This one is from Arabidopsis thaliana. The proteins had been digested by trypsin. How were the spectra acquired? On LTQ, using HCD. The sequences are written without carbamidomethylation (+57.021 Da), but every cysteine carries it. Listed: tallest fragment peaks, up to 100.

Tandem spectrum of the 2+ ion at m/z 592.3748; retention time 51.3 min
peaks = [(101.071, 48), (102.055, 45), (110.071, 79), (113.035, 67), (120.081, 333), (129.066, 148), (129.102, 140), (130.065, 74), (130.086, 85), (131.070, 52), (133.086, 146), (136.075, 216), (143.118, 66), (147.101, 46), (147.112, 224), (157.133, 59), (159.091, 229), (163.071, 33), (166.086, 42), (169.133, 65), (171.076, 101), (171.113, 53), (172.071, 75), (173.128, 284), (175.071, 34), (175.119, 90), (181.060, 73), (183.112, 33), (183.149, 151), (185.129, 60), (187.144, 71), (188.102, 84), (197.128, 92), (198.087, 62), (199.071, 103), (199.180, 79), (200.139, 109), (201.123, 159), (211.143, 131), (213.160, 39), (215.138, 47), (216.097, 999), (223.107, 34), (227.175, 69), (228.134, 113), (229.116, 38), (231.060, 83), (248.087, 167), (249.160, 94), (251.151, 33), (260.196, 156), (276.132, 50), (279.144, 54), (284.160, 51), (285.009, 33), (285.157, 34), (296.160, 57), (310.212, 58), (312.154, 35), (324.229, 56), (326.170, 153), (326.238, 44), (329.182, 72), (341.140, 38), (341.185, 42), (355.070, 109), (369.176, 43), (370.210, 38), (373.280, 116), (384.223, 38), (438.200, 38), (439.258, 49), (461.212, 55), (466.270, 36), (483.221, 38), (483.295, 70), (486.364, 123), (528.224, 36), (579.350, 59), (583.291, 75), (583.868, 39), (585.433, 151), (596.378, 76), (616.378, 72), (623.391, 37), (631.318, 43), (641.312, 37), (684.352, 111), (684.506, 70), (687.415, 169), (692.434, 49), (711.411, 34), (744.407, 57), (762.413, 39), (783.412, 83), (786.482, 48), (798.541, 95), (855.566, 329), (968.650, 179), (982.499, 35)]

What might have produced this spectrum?
TNLGNVVLLLK
Assignment confidence: 99%
Close rivals: none

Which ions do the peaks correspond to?
| m/z | ion |
|---|---|
| 129.102 | y1-H2O |
| 130.086 | y1-NH3 |
| 147.112 | y1 |
| 188.102 | a2 |
| 198.087 | b2-H2O |
| 199.071 | b2-NH3 |
| 216.097 | b2 |
| 260.196 | y2 |
| 285.157 | internal-NLG |
| 312.154 | b3-NH3 |
| 329.182 | b3 |
| 369.176 | b4-NH3 |
| 370.210 | internal-GNVV |
| 373.280 | y3 |
| 384.223 | internal-LGNV |
| 483.221 | b5-NH3 |
| 486.364 | y4 |
| 585.433 | y5 |
| 684.506 | y6 |
| 798.541 | y7 |
| 855.566 | y8 |
| 968.650 | y9 |

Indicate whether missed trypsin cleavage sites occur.
None present.

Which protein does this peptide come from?
Pre-mRNA-splicing factor ATP-dependent RNA helicase DEAH7 (CUV, F4K2E9), residues 920 to 930; the same sequence is also encoded elsewhere (other genes: 3).

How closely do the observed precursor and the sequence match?
Expected m/z 592.3741; deviation +1.2 ppm.

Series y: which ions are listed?
y1, y2, y3, y4, y5, y6, y7, y8 and y9.